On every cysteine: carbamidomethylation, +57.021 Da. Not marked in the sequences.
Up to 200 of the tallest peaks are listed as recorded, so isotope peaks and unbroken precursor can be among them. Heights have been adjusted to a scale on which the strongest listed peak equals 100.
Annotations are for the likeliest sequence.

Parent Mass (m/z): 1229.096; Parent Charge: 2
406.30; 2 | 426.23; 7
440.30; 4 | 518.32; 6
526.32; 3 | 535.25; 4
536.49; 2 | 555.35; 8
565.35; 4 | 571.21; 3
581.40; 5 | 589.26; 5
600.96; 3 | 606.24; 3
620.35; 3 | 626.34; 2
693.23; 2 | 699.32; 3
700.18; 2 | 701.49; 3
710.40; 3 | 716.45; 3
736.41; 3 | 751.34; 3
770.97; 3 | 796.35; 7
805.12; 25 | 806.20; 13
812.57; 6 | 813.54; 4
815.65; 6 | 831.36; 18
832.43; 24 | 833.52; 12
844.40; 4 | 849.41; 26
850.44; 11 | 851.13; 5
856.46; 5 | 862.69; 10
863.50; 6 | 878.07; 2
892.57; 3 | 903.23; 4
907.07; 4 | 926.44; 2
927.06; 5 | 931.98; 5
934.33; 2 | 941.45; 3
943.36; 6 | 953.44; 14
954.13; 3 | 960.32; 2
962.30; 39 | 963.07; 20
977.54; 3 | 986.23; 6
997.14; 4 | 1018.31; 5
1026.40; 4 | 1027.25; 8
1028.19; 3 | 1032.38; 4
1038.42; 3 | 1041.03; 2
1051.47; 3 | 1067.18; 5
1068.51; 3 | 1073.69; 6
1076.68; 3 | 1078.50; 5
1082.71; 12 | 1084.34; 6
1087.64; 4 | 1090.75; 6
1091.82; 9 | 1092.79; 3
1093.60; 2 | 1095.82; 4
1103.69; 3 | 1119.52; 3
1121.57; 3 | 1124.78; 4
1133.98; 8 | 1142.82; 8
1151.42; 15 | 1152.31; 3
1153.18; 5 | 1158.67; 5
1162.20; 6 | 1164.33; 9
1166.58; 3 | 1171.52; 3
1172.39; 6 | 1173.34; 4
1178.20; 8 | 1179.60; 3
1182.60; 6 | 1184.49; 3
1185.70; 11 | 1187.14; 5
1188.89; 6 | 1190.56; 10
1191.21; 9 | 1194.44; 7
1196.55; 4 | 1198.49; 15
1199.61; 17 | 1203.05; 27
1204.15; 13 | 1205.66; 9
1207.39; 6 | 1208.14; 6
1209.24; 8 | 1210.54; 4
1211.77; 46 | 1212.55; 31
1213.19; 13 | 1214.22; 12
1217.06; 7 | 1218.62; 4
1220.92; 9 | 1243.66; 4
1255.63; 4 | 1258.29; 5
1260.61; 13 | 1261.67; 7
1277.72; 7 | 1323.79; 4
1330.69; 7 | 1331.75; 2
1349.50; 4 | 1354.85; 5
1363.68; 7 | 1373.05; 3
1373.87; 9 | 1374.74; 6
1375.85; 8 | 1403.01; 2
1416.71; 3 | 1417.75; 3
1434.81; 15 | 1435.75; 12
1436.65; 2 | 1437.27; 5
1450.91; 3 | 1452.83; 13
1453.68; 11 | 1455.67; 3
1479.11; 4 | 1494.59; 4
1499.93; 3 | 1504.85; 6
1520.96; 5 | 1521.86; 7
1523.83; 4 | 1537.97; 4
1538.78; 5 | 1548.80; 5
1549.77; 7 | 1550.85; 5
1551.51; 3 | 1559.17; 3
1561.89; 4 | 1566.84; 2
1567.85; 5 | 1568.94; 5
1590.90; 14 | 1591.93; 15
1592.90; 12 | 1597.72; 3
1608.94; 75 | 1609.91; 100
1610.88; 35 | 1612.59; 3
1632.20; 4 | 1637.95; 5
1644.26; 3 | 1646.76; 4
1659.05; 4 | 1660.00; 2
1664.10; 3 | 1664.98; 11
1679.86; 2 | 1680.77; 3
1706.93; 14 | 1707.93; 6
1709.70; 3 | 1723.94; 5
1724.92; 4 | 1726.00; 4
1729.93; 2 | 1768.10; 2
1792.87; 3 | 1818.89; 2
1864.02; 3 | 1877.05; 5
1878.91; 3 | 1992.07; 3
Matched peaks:
406.30	b3
535.25	b4
581.40	y4
589.26	b5-NH3
606.24	b5
710.40	y5
805.12	y13++
831.36	b7-H2O
832.43	b7-NH3
833.52	b7-NH3 iso1
849.41	b7
850.44	b7 iso1
862.69	y14++
962.30	y16++
1260.61	y10-NH3
1261.67	y10-NH3 iso1
1277.72	y10
1566.84	b14-H2O
1590.90	y13-H2O
1591.93	y13-NH3
1592.90	y13-NH3 iso1
1608.94	y13
1706.93	y14-NH3
1707.93	y14-NH3 iso1
1723.94	y14
1724.92	y14 iso1
Call: NYQEAKDAFLGSFLYEYSRR (very strong, 99%)
Mods: none; Bonds covered: 8 of 19; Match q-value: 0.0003; From protein: Albumin (ALB, P02769); Position in protein: 341-360; Residues whose order the peaks leave open: N1-Q3, A8-L10, G11-Y15, Y17-R20

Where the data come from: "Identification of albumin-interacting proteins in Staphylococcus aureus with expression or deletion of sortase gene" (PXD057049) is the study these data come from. This sample is of Staphylococcus aureus origin. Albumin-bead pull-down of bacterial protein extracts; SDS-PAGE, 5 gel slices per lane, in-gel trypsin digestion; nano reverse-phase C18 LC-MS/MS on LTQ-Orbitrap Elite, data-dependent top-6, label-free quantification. Sample details: genotype: wild type; treatment: albumin bait; extract: albumin pull-down. Digestion was done with trypsin. Instrument: LTQ Orbitrap Elite, CID. Fragment tolerance: 0.5 m/z.